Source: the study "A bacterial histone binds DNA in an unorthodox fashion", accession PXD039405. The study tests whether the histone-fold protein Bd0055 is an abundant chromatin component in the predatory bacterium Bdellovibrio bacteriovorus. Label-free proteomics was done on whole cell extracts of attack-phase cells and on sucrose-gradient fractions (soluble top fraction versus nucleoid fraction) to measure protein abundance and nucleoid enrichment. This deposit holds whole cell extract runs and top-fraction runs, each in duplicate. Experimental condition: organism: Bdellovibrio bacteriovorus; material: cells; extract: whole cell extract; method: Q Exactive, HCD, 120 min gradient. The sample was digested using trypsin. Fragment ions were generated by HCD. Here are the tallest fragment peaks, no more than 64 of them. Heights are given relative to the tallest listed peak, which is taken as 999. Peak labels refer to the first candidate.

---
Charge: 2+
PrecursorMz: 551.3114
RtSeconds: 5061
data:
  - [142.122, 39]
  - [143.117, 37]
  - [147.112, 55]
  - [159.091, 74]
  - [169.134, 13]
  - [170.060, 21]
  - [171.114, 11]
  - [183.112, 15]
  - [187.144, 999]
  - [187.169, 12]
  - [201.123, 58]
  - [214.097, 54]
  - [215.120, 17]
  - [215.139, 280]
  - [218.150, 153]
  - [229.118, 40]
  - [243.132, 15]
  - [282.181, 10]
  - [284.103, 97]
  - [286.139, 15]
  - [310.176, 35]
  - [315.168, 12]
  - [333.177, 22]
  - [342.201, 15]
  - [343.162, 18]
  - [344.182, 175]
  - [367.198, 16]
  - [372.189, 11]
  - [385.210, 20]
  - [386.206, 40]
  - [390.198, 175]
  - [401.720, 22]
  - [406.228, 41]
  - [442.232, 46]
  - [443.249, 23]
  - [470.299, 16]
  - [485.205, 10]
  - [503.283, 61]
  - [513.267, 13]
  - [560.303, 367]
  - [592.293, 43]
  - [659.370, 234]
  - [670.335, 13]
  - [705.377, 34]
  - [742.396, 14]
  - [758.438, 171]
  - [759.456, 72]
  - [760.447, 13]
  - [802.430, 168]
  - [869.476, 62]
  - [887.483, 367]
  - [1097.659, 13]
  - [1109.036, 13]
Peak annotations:
y1: 147.112
y2: 218.150
y3: 333.177
y4: 390.198
y5: 503.283
y6: 560.303
y7: 659.370
y8: 758.438
y9: 887.483
b2: 215.139
b3: 344.182
b4: 443.249
y2-NH3: 201.123
y3-H2O: 315.168
y4-H2O: 372.189
y9-H2O: 869.476
a2: 187.144
GI-CO internal: 143.117
GI internal: 171.114
EV internal: 229.118
IE internal: 243.132
IGD internal: 286.139
IEV internal: 342.201
GIGD internal: 343.162
EVVG internal: 385.210
Suggested sequence: TIEVVGIGDAK (prob. 0.99)
Precursor mass error: +0.5 ppm
Share of listed intensity explained: 78%
Bond coverage: 9 of 10
Species: Bdellovibrio bacteriovorus
Precursor neutral mass: 1100.608 Da
Residues whose order the peaks leave open: T1-I2